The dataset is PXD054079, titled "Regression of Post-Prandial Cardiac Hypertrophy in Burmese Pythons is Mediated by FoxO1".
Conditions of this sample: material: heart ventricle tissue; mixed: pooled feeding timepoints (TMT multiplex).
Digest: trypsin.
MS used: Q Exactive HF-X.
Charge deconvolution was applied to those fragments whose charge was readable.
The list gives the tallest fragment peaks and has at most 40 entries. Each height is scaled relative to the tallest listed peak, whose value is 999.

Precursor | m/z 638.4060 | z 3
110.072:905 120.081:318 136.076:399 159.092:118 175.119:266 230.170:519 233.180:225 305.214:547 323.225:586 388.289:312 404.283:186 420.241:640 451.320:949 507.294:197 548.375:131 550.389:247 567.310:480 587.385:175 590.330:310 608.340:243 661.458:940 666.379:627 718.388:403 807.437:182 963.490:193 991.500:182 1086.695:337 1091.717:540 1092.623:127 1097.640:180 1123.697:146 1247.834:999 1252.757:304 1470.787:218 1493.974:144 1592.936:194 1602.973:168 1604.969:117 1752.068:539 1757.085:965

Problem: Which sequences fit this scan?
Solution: (+304.21)-DFVPGK(+304.21)PLK(+304.21)
Reliability: 99%

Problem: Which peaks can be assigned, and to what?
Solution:
451.320: y1 +K(+304.21)
661.458: y3 +PL
1247.834: y6 +PGK(+304.21)
1493.974: y8 +FV
420.241: b1 +(+304.21)-D
567.310: b2 +F
666.379: b3 +V
1252.757: b6 +PGK(+304.21)
587.385: PGK(+304.21) internal
120.081: F immonium
305.214: whole tag

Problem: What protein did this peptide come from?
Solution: Aconitate hydratase, mitochondrial (ACO2, A0A9F2KV47), residues 733 to 741.

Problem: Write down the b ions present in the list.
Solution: b1, b2, b3 and b6.

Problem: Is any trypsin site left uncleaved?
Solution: The peptide contains none.